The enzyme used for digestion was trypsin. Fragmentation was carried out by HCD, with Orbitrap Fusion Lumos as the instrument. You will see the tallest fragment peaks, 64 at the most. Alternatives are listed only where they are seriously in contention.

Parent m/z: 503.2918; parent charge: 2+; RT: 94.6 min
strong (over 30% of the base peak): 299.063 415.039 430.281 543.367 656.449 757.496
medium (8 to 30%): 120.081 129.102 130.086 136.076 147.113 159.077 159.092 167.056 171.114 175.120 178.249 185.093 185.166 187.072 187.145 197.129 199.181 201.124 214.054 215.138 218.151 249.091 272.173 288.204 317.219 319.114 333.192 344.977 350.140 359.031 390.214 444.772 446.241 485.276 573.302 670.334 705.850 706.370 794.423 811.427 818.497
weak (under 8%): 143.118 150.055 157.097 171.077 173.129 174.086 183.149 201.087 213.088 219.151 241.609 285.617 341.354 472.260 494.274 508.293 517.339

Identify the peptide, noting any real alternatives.
TM(+15.99)TLLAALR
How sure: confident, 99%

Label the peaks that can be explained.
y1 = 175.120, y2 = 288.204, y4 = 430.281, y5 = 543.367, y6 = 656.449, y7 = 757.496, b2 = 249.091, b3 = 350.140, b2-CH4SO = 185.093

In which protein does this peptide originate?
Dynein heavy chain, cytoplasmic (dhc-1, Q19020), residues 2544 to 2552.

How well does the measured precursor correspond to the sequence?
The calculated m/z comes out at 503.2917, for an error of +0.2 ppm.

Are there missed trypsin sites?
No site was missed.

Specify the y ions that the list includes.
y1, y2, y4, y5, y6 and y7.